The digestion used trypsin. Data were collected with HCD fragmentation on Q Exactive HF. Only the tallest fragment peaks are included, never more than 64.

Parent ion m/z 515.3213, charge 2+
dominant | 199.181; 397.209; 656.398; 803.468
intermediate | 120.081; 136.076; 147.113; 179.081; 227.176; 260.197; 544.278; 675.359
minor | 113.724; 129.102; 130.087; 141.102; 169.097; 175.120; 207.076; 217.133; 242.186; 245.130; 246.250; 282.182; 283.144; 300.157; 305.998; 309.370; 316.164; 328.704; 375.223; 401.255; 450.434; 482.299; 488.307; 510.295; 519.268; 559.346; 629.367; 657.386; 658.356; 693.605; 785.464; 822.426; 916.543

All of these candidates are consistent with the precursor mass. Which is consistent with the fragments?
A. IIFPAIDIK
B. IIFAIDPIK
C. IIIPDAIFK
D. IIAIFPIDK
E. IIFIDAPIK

A fits best.

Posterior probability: 99%
Assigned peaks: y1 = 147.113, y2 = 260.197, y3 = 375.223, y4 = 488.307, y5 = 559.346, y6 = 656.398, y6++ = 328.704, y7 = 803.468, y8 = 916.543, b2 = 227.176, y1-H2O = 129.102, y1-NH3 = 130.087, y2-H2O = 242.186, y7-H2O = 785.464, a2 = 199.181, internal PA-CO = 141.102, internal PA = 169.097, internal FP-CO = 217.133, internal FP = 245.130, internal PAI = 282.182, internal AID = 300.157, internal FPA = 316.164, internal PAID = 397.209, internal PAIDI = 510.295, imm F = 120.081